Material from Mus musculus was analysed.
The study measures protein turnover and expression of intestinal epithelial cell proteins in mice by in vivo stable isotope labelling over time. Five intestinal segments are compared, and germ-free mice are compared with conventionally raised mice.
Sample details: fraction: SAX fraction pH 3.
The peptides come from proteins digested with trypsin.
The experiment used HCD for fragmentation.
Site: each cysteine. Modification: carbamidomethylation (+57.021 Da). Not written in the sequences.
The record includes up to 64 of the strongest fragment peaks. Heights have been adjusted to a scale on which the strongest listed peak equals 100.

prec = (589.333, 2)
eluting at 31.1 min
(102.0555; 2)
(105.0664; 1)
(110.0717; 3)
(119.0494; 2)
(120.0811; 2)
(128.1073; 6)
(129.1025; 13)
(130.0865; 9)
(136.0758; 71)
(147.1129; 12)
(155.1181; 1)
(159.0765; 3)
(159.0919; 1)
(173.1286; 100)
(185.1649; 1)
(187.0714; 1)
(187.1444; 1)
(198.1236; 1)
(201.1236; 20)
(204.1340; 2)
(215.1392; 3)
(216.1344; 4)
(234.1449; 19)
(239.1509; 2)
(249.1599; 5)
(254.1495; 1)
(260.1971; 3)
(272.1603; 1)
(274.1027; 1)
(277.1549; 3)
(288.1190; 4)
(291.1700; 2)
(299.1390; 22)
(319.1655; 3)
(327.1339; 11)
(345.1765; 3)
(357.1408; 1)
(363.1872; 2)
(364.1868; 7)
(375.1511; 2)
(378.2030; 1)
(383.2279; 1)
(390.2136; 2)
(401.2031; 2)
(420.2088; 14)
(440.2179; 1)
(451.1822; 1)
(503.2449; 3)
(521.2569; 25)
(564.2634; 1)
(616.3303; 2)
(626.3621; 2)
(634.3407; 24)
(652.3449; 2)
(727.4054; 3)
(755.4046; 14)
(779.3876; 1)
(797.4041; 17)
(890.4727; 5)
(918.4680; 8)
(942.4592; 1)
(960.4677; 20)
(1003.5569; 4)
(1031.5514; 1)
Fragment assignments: 102.0555 imm(E); 129.1025 y1-H2O; 130.0865 y1-NH3; 136.0758 imm(Y); 147.1129 y1; 239.1509 b2-NH3; 260.1971 y2; 378.2030 b7^2; 626.3621 b6; 727.4054 a7; 755.4046 b7; 890.4727 a8; 918.4680 b8; 1003.5569 a9; 1031.5514 b9
ID: VREALGEYLK [0.90]
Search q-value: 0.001; Protein match: Activator of 90 kDa heat shock protein ATPase homolog 2 (Ahsa2, Q8N9S3); Observed mass: 1176.651 Da